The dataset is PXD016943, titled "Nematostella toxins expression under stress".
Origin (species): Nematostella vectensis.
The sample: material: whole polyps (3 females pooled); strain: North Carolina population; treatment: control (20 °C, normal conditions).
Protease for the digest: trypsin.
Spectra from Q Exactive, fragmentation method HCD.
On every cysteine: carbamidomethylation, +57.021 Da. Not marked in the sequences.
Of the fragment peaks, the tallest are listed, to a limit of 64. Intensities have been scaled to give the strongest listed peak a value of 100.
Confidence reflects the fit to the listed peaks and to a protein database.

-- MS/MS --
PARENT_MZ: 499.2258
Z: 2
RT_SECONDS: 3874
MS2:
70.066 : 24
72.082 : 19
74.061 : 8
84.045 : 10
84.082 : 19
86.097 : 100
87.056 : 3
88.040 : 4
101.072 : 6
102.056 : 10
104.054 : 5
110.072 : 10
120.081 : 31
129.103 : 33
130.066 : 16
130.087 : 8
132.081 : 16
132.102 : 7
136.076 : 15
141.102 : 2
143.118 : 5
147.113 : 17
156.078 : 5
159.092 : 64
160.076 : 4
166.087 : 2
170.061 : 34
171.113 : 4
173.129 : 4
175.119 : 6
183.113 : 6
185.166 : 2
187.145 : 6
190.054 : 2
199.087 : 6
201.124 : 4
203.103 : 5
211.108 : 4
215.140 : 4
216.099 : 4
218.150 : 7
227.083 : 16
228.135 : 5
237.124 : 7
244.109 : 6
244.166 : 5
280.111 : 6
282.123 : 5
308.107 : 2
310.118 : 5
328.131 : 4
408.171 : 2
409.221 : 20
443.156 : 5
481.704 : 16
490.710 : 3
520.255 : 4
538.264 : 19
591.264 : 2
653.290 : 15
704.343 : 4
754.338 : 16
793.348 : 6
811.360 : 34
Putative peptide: WGTDESRF (high, 99%)
Modifications: none; Backbone bonds with an ion: 6 of 7; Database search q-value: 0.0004; Protein: Annexin (NEMVEDRAFT_v1g195888, A7T6G0); Position in protein: 160-167; Organism: Nematostella vectensis; Neutral mass: 996.437 Da; Peptide ends: one end was not made by the enzyme; Residues whose order the peaks leave open: S6-R7
Annotation: 74.061 immonium T; 84.045 immonium E-H2O; 88.040 immonium D; 102.056 immonium E; 120.081 immonium F; 159.092 immonium W; 166.087 y1; 244.109 b2; 408.171 b7-NH3^2; 409.221 y3; 490.710 precursor-NH3^2; 520.255 y4-H2O; 538.264 y4; 653.290 y5; 754.338 y6; 793.348 y7-H2O; 811.360 y7